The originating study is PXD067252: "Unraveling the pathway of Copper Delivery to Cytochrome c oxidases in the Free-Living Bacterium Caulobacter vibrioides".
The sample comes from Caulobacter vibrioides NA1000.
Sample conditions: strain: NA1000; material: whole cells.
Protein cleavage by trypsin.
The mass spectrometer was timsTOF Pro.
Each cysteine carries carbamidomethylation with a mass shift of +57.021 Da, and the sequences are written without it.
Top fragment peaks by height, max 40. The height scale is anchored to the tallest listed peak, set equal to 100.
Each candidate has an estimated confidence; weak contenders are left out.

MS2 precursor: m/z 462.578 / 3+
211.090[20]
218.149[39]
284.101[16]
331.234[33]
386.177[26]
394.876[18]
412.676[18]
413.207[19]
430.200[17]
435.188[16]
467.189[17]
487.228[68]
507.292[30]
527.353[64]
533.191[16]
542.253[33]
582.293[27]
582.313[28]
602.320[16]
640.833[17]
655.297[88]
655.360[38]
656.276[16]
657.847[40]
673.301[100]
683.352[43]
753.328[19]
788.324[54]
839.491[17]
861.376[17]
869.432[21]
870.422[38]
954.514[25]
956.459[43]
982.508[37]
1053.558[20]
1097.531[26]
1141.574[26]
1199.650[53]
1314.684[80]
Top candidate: ADWTNRDPVIAK
Est. probability: 99%
Mods: none | Chemical formula: C61H96N18O19 | Matched intensity: 32% | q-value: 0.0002 | Protein: Thiol:disulfide interchange protein DsbD (CCNA_00217, A0A0H3C693) | Protein positions: 661-672 | Taxon: Caulobacter vibrioides
Identified fragments:
ion	m/z
y11	1314.684
internal-TNRD	487.228
y5	527.353
y10	1199.650
y11(2+)	657.847
y2	218.149
y3	331.234
y9(2+)	507.292
internal-NRD	386.177